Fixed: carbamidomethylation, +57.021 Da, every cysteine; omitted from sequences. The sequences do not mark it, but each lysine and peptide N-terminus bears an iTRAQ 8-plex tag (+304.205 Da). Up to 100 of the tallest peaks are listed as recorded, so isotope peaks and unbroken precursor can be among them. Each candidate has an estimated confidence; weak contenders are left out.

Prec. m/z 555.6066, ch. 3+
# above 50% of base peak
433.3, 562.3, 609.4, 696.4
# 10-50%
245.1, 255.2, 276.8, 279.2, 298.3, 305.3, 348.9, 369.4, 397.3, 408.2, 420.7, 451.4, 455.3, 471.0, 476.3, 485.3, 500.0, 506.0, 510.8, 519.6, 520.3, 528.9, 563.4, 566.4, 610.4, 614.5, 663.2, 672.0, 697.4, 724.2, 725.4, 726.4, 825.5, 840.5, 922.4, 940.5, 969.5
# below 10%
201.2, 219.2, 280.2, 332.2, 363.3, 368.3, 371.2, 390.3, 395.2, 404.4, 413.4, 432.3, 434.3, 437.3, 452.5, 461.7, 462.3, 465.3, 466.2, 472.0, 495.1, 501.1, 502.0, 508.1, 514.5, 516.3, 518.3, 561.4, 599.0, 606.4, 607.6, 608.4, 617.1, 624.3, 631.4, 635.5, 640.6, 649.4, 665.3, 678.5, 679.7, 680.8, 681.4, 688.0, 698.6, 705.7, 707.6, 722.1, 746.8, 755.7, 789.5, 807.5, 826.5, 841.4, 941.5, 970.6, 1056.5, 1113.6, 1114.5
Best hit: QEYDESGPSIVH (prob. 99%)
Modified residues: only the fixed ones; Precursor mass error: -1.0 ppm; Share of listed intensity explained: 56%; Bonds covered: 10 of 11; Specificity: one end was not made by the enzyme
Marked peaks: 255.2 y2; 276.8 y5(2+); 305.3 y6(2+); 348.9 y7(2+); 368.3 y3; 413.4 y8(2+); 433.3 b1; 434.3 b1 isotope; 437.3 y4-H2O; 455.3 y4; 471.0 y9(2+); 485.3 b5(2+); 528.9 b6(2+); 562.3 b2; 563.4 b2 isotope; 609.4 y6; 610.4 y6 isotope; 617.1 y11(2+); 649.4 b9(2+); 696.4 y7; 725.4 b3; 726.4 b3 isotope; 807.5 y8-H2O; 825.5 y8; 826.5 y8 isotope; 840.5 b4; 841.4 b4 isotope; 940.5 y9; 969.5 b5; 970.6 b5 isotope; 1056.5 b6; 1113.6 b7; 1114.5 b7 isotope

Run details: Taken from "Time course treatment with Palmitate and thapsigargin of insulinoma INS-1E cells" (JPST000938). Source species: Rattus rattus. The protease used was trypsin. Instrument used: LTQ Orbitrap Velos. Fragmentation used: CID. Expect fragment mass errors of up to 0.5 m/z.